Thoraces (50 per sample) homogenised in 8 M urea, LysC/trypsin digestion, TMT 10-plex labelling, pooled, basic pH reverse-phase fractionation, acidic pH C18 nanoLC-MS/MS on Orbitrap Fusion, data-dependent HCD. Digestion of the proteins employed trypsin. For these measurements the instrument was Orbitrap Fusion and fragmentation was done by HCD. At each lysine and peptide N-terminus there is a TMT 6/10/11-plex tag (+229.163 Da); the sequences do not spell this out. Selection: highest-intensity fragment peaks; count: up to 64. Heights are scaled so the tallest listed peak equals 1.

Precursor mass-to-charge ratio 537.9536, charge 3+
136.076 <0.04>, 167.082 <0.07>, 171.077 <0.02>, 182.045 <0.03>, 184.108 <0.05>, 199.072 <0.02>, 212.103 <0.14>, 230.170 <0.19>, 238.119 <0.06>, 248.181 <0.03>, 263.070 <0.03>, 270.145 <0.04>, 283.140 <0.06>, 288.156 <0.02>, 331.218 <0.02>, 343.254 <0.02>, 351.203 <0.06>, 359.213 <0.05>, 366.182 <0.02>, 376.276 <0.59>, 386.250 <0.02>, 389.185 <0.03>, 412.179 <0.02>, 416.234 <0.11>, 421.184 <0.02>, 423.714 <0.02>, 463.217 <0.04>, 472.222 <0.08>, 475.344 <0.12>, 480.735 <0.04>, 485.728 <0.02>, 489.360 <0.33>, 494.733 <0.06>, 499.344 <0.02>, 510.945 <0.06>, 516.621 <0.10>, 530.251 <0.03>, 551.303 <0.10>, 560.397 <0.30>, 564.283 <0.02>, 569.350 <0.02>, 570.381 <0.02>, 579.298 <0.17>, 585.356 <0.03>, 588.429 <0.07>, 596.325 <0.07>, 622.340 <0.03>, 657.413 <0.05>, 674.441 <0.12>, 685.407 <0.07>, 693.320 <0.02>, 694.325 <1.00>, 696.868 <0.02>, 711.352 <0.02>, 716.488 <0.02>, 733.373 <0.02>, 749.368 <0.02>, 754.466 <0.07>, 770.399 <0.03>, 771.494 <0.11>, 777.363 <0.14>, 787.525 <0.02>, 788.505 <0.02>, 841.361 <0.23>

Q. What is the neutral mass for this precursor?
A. The calculation (m/z − 1.00728) × 3 returns 1610.839 Da.

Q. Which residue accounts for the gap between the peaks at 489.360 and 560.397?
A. Peak-to-peak difference 71.037; matches alanine (A), residue mass 71.037.

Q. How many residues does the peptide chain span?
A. The peptide is 10 residues long.

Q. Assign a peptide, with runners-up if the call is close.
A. EGYDM[Oxidation]PNALK (0.99)

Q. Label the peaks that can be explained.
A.
136.076,immonium Y
184.108,internal-PN-CO
212.103,internal-PN
230.170,intact tag
263.070,internal-DM[Oxidation]
283.140,internal-PNA
331.218,a1
359.213,b1
376.276,y1
386.250,y5 2+
416.234,b2
489.360,y2
516.621,prec-CH4SO 3+
551.303,a3
560.397,y3
579.298,b3
657.413,y4-NH3
674.441,y4
694.325,b4
754.466,y5-NH3
771.494,y5
777.363,b5-CH4SO
841.361,b5